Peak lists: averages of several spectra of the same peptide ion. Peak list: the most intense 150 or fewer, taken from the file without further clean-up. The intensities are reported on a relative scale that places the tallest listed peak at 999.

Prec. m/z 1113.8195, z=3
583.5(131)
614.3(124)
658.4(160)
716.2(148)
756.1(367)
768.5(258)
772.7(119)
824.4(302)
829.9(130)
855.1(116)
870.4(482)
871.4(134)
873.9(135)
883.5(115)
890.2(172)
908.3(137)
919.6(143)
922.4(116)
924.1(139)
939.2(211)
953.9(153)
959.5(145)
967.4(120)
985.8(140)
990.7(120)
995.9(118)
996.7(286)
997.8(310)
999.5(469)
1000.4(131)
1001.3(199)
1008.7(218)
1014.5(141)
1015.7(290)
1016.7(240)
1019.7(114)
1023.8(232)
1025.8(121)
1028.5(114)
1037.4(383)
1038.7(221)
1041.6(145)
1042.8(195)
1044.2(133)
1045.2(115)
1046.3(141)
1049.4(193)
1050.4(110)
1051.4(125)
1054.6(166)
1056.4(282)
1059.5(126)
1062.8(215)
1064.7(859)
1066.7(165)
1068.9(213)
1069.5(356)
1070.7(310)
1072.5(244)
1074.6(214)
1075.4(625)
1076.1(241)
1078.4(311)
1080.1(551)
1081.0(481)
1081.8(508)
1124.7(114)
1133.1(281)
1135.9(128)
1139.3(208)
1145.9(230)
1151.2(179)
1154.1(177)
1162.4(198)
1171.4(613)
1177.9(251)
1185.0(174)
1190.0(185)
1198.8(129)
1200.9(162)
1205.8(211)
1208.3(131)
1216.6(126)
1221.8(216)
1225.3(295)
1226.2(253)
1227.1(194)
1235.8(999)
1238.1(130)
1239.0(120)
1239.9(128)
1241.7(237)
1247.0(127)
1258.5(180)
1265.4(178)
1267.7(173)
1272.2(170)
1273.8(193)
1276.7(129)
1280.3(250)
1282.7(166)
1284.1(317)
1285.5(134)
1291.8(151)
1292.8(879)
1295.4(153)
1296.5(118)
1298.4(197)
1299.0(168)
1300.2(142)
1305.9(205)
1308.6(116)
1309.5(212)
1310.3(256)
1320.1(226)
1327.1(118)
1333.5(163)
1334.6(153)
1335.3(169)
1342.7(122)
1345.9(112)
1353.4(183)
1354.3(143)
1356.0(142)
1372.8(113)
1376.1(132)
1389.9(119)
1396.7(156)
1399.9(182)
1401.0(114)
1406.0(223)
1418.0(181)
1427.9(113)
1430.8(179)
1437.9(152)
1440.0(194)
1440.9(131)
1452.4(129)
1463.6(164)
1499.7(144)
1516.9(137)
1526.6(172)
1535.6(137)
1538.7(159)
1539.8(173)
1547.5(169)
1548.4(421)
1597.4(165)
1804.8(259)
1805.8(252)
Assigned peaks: 614.3 b6 | 658.4 y6-H3PO4 | 756.1 y6 | 824.4 b8 | 870.4 y7 | 871.4 y7 isotope | 999.5 y8 | 1000.4 y8 isotope | 1014.5 y9-H3PO4 | 1171.4 b22++ | 1235.8 b23++ | 1241.7 y10 | 1292.8 b24++ | 1406.0 b26++ | 1539.8 b28++ | 1548.4 b29-H3PO4++ | 1597.4 b29++
Suggested sequence: SPSDVKPLPS[Phospho]PDTDVPLSSVEIENPETS[Phospho]DQ, probability 0.20 / SPSDVKPLPSPDTDVPLSS[Phospho]VEIENPETS[Phospho]DQ, probability 0.15 / SPSDVKPLPSPDTDVPLS[Phospho]SVEIENPETS[Phospho]DQ, probability 0.10 / SPSDVKPLPS[Phospho]PDTDVPLSSVEIENPET[Phospho]SDQ, probability 0.10

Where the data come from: The biological source of the sample is Plasmodium falciparum. Precursors were fragmented using CID. Fragment m/z values are accurate only to about 0.5.